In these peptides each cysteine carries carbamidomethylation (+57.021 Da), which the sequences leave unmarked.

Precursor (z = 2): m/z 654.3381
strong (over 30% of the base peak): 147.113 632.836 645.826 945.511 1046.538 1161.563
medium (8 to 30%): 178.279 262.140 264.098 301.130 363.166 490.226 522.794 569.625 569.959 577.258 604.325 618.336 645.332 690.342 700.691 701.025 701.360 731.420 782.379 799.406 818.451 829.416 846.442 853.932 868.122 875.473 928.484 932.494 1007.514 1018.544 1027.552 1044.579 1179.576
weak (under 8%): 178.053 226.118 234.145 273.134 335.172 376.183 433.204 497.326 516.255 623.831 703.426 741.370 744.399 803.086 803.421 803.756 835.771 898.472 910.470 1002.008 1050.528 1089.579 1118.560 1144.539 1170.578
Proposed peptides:
  (carb)-GYVVRISGGNDK | good, 90%
PTMs: carbamylation on the N-terminus
Elemental formula: C55H90N18O19
Calculated monoisotopic mass: 1306.6630 Da
Matched intensity: 59%
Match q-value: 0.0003
Residues whose order the peaks leave open: none
Marked peaks:
* 147.113 = y1
* 262.140 = y2
* 264.098 = b2
* 335.172 = a3
* 363.166 = b3
* 376.183 = y3
* 433.204 = y4
* 490.226 = y5
* 522.794 = y10²⁺
* 577.258 = y6
* 604.325 = y11²⁺
* 618.336 = b5
* 645.332 = p-H2O²⁺
* 645.826 = p-NH3²⁺
* 690.342 = y7
* 703.426 = a6
* 731.420 = b6
* 818.451 = b7
* 829.416 = y8-NH3
* 846.442 = y8
* 875.473 = b8
* 928.484 = y9-NH3
* 932.494 = b9
* 945.511 = y9
* 1018.544 = a10
* 1027.552 = y10-NH3
* 1044.579 = y10
* 1046.538 = b10
* 1144.539 = b11-NH3
* 1161.563 = b11

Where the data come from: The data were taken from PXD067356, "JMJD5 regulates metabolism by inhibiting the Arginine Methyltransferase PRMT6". Species in the dataset: Homo sapiens and Mus musculus. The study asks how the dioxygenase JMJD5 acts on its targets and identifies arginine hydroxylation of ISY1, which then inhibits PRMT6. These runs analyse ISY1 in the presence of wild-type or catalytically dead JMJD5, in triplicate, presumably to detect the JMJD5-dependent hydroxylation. Experimental condition: genotype: JMJD5 catalytically dead mutant. Enzymatic digestion was performed using trypsin. MS/MS on Orbitrap Fusion Lumos, fragmentation by HCD.